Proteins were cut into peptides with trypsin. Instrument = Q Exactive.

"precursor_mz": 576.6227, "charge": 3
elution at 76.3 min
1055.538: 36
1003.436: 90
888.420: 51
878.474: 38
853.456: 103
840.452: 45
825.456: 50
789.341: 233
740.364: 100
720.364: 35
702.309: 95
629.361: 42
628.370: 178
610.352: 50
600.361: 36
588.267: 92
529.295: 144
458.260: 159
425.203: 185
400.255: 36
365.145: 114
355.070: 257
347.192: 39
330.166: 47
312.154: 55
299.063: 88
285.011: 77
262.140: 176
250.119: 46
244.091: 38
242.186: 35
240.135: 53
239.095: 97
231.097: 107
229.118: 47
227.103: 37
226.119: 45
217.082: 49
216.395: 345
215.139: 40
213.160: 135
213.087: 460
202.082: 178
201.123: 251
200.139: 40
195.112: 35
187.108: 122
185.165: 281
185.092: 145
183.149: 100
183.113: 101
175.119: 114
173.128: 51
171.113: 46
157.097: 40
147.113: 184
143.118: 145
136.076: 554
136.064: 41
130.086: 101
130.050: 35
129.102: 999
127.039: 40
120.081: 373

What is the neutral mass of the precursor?
1726.846 Da, the result of (m/z minus 1.00728) times 3.

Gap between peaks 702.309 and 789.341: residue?
Gap of 87.032 observed, consistent with residue mass 87.032 for serine (S).

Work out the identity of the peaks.
y1-H2O = 129.102, y1-NH3 = 130.086, imm(Y) = 136.076, a2 = 143.118, y1 = 147.113, b2 = 171.113, y2 = 262.140, int. VPD = 312.154, int. TEV = 330.166, int. SNY = 365.145, b4 = 400.255, y3 = 425.203, int. KTEV = 458.260, b5 = 529.295, y4 = 588.267, b6-H2O = 610.352, b6 = 628.370, y5 = 702.309, y6 = 789.341, b8 = 840.452, y8 = 1003.436

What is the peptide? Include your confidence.
GIKTEVPDVSNYYDK
Match probability: 0.99

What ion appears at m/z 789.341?
At m/z 789.341 the ion is y6, which denotes the last 6 residues (SNYYDK), charge 1+.

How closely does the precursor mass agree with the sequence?
With a calculated m/z of 576.6211, the error comes to +2.8 ppm.